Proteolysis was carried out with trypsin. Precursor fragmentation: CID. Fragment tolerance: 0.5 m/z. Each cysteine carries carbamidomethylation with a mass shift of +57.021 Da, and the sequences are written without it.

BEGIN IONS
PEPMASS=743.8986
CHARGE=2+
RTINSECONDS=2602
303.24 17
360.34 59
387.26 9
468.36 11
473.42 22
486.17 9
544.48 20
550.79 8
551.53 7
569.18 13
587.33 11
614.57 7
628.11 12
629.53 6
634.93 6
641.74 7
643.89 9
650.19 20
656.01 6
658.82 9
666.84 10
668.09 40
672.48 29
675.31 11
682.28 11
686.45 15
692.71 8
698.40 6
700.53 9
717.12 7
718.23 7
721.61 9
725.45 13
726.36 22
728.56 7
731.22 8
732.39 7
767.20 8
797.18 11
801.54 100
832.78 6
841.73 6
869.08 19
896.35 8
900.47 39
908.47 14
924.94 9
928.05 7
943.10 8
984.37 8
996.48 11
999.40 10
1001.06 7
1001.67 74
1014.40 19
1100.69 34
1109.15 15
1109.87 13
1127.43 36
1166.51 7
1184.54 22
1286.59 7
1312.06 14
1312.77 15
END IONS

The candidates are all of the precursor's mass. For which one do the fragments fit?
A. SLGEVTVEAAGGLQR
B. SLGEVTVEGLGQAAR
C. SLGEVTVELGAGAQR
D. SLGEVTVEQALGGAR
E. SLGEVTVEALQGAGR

D = SLGEVTVEQALGGAR. Match counts for b and y ions: 18 for A, 14 for B, 17 for C, 22 for D and 19 for E.

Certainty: 99%
Marked peaks: 801.54 y8 | 1001.67 y10 | 360.34 y4 | 900.47 y9 | 1127.43 b11 | 1100.69 y11 | 672.48 y7 | 1184.54 b12 | 473.42 y5 | 544.48 y6 | 1014.40 b10 | 303.24 y3 | 1312.77 b14 | 686.45 b7 | 569.18 b6-H2O | 587.33 b6 | 468.36 b5-H2O | 996.48 b10-H2O | 643.89 y13++ | 486.17 b5 | 700.53 y14++ | 387.26 b4 | 550.79 y11++ | 1286.59 y13 | 1166.51 b12-H2O | 634.93 y13-H2O++